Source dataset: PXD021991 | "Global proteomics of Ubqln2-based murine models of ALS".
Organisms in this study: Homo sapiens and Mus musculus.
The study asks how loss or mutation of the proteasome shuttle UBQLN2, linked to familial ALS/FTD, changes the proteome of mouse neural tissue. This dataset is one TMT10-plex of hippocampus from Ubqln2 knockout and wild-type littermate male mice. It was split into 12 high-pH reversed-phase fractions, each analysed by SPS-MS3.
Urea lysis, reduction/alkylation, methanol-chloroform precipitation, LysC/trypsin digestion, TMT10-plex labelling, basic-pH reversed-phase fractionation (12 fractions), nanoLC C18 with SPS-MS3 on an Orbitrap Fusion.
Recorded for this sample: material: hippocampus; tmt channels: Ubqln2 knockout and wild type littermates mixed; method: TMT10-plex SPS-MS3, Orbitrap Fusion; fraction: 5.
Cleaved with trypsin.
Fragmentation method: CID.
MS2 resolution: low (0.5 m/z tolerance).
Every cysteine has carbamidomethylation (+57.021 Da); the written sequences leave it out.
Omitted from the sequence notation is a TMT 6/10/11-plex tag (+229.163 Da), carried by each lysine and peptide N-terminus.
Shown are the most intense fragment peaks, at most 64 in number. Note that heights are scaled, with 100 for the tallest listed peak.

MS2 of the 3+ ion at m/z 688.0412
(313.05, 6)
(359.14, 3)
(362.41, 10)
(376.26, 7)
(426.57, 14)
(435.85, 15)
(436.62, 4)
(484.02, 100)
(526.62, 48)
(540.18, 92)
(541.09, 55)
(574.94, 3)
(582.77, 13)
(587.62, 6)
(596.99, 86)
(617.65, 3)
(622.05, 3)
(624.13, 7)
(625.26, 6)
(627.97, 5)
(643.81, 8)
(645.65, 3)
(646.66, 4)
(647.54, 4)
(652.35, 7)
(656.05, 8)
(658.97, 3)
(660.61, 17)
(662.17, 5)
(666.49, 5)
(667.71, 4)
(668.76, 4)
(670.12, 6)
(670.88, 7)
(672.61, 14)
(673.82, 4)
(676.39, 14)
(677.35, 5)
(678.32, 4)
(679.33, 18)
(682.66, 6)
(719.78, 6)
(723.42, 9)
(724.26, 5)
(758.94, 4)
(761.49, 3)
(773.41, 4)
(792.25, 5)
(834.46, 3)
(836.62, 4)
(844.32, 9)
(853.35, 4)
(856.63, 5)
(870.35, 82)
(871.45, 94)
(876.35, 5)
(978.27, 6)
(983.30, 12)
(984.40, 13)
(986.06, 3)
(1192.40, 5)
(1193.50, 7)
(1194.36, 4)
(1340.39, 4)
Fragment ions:
y6: 773.41
y7 +P: 870.35
y7^2: 435.85
y8 +I: 983.30
y12^2: 719.78
b1 +E: 359.14
b3 +QH: 624.13
b4 +V: 723.42
b4^2: 362.41
b6^2 +QD: 484.02
b7^2 +I: 540.18
b8^2 +I: 596.99
b11^2 +PIN: 758.94
b13^2 +SH: 871.45
b5^2 or y7-H2O^2: 426.57
b4 iso1: 724.26
Top candidate: EQHVQDIIPINSHFR
Confidence: 0.99
Calculated monoisotopic mass: 2061.0959 Da; Precursor error: +2.9 ppm; Intensity explained: 58%; Backbone bonds with an ion: 9 of 14; Measured neutral mass: 2061.102 Da